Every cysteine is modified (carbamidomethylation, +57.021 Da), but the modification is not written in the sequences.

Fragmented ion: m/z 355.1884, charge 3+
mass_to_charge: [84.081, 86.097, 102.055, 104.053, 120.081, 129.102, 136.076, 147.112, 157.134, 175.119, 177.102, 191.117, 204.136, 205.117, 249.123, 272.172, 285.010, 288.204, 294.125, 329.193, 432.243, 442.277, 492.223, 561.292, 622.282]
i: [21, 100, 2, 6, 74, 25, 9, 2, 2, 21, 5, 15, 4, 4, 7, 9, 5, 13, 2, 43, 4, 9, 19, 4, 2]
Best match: GFKDSSLGPR 0.90
Elemental formula: C46H74N14O15; Theoretical neutral mass: 1062.5458 Da; Precursor mass error: -2.3 ppm; Share of listed intensity explained: 70%; Bonds covered: 4 of 9; Order not fixed by the main ion series: G1-S6
Fragment matches: K-17 immonium (84.081); L/I immonium (86.097); F immonium (120.081); y1 (175.119); a2 (177.102); y2 (272.172); y3 (329.193); y4 (442.277); b6 (622.282)

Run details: organism=Pseudomonas putida KT2440. Conditions of this sample: strain: PaW85 (KT2440 isogenic); material: whole cells; genotype: truA deletion; medium: M9 glucose + casamino acids; time: mid-log phase. The protease used was trypsin. Data acquired on LTQ Orbitrap XL.